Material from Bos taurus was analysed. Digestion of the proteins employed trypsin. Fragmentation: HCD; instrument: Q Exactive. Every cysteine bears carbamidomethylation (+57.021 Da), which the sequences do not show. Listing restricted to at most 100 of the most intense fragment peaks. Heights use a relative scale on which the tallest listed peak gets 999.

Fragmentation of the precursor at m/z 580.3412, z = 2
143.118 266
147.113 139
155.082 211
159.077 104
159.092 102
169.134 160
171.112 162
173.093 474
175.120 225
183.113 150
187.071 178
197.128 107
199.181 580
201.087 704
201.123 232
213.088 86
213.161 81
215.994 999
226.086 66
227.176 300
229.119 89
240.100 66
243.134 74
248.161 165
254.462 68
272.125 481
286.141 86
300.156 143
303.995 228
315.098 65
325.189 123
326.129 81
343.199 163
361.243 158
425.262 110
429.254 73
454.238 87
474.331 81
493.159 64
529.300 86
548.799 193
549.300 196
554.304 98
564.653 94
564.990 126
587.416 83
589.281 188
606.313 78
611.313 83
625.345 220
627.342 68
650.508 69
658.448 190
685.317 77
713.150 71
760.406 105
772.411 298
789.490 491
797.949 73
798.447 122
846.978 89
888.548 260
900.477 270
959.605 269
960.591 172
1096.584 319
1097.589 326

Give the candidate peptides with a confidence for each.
{"AEAVMAILLTK": "very strong"}

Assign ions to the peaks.
201.087 b_2+, 789.490 y_7+, 272.125 b_3+, 173.093 a_2+, 959.605 y_9+, 888.548 y_8+, 658.448 y_6+, 248.161 y_2+, 361.243 y_3+, 300.156 EAV internal, 147.113 y_1+, 587.416 y_5+, 474.331 y_4+, 429.254 MAIL internal
Probable second peptide in the scan: LLGELDPVQFAELHR (3+), giving 175.120 y_1+, 227.176 b_2+, 425.262 y_3+, 554.304 y_4+, 625.345 y_5+, 772.411 y_6+